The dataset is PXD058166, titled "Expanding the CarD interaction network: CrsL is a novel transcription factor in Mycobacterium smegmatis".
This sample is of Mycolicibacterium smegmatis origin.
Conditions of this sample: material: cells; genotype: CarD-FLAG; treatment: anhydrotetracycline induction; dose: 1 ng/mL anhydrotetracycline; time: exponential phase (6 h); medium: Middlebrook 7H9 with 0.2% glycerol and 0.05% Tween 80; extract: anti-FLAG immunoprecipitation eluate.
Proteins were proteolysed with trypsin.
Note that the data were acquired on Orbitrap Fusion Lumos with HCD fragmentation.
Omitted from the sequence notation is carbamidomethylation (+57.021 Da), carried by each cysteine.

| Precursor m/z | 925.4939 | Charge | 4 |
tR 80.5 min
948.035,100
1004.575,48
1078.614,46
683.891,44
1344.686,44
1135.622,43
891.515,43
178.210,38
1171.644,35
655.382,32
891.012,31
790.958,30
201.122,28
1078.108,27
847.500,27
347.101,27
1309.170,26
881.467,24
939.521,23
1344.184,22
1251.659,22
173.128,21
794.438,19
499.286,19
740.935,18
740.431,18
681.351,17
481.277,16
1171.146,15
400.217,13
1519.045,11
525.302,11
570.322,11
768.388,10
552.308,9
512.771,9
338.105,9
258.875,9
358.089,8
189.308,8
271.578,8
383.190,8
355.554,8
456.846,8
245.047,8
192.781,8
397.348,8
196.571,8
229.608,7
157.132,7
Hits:
1) SIAQVAELSIADCADFLNSLTLGPREQAIAGQVLK (90%)
Theoretical neutral mass: 3697.9349 Da
Matched intensity: 79%
Cleavages seen: 16 of 34
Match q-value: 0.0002
Species: Mycolicibacterium smegmatis
Measured neutral mass: 3697.946 Da
Order not shown by the fragments: S1-I2, A3-Q4, E7-I10, A11-C13, P24-K35
Annotated peaks: 655.382 y12++, 683.891 y13++, 740.431 y14++, 790.958 y15++, 847.500 y16++, 891.012 y17++, 948.035 y18++, 1004.575 y19++, 1078.108 y20++, 1135.622 y21++, 1171.146 y22++, 1344.184 y25++, 201.122 b2+, 400.217 b4+, 499.286 b5+, 570.322 b6+, 939.521 y18-NH3++, 383.190 b4-NH3+, 481.277 b5-H2O+, 552.308 b6-H2O+, 681.351 b7-H2O+, 794.438 b8-H2O+, 881.467 b9-H2O+, 173.128 a2+, 347.101 internal ADC, 740.935 y14++ isotope, 891.515 y17++ isotope, 1078.614 y20++ isotope, 1171.644 y22++ isotope, 1344.686 y25++ isotope